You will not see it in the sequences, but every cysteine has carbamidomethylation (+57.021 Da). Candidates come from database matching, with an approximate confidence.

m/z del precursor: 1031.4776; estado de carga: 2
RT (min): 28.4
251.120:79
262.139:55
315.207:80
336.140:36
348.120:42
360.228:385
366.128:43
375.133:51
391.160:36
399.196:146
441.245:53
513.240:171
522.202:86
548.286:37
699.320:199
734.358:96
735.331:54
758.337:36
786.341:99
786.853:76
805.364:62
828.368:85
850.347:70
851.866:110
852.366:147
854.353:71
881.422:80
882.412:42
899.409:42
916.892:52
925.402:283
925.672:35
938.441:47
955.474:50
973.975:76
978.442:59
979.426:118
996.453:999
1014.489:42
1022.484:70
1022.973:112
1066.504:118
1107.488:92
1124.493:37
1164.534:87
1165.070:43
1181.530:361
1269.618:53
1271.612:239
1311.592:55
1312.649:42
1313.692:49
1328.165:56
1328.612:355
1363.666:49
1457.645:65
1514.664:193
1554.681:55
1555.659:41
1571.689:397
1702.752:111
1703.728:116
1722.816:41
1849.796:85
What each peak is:
262.139 y2
399.196 y3
513.240 y4
699.320 y5
828.368 y6
899.409 y7
996.453 y8
1181.530 y10
1328.612 y11
1457.645 y12
1514.664 y13
1571.689 y14
786.341 y14(2+)
851.866 y15(2+)
1849.796 y16
925.402 y16(2+)
360.228 b3
548.286 b5
734.358 b7
881.422 b8
938.441 b9
1066.504 b10
978.442 y8-H2O
979.426 y8-NH3
1107.488 y9-NH3
916.892 y16-NH3(2+)
1022.484 precursor-H2O(2+)
1022.973 precursor-NH3(2+)
336.140 int. FMG
375.133 int. MGGE
391.160 int. GGEF
852.366 y15(2+) M+1
Plausible peptides:
1) LVFMGGEFGQPAEWNHDK, secure
Modified residues: none; Chemical formula: C94H132N24O27S; Calculated mass: 2060.9414 Da; Intensity explained: 71%; Bonds covered: 15 of 17; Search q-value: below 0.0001; From protein: 1,4-alpha-glucan branching enzyme GlgB (glgB, Q1D654); Protein positions: 574-591; Precursor neutral mass: 2060.941 Da; Order taken from the database: L1-V2, D17-K18

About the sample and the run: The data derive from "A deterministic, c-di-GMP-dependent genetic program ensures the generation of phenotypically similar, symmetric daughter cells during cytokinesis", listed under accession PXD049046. Origin (species): Myxococcus xanthus. Sample conditions: material: cells; treatment: biotin 100 µM and cephalexin 35 µg/ml; time: 4 h; medium: 1% CTT liquid medium; extract: streptavidin enrichment of biotinylated proteins, on-bead tryptic digest. Proteolysis: trypsin. The mass spectrometer used was Orbitrap Exploris 480, with HCD as the fragmentation method.